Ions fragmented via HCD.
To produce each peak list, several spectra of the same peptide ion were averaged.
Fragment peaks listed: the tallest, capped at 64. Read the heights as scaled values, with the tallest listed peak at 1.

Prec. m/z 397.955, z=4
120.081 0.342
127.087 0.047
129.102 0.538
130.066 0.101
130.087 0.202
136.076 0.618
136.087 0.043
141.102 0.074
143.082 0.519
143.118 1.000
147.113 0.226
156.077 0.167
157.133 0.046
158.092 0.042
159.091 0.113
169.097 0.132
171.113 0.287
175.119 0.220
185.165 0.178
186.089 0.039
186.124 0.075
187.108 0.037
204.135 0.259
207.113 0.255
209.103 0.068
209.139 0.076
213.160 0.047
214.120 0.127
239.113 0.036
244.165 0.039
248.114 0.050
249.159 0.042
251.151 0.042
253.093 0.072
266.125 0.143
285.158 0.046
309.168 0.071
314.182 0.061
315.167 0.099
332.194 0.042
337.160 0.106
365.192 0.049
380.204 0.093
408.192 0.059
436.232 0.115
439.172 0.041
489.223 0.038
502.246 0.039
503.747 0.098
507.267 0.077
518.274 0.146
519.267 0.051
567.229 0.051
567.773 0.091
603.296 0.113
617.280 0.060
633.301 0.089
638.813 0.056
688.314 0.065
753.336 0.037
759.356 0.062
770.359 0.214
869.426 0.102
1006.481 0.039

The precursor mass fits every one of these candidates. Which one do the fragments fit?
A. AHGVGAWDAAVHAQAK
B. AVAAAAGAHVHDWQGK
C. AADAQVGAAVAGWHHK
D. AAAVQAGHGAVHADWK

Select B (AVAAAAGAHVHDWQGK). Per candidate, the matched b and y ions number 6 for A, 13 for B, 3 for C and 6 for D.

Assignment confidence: very strong
Fragment matches:
y1-H2O	129.102
y1-NH3	130.087
a2	143.118
y1	147.113
W immonium	159.091
b2	171.113
y2-H2O	186.124
y2-NH3	187.108
y2	204.135
AAA internal	214.120
GAH internal	266.125
AAAA internal	285.158
y3-H2O	314.182
y3-NH3	315.167
y3	332.194
AGAH internal	337.160
GAHV internal	365.192
HDW internal	439.172
HVHD internal	489.223
y8++	503.747
y4	518.274
HDWQ internal	567.229
y10++	567.773
y11++	603.296
y5	633.301
y12++	638.813
y6-NH3	753.336
y6	770.359
y7	869.426
y8	1006.481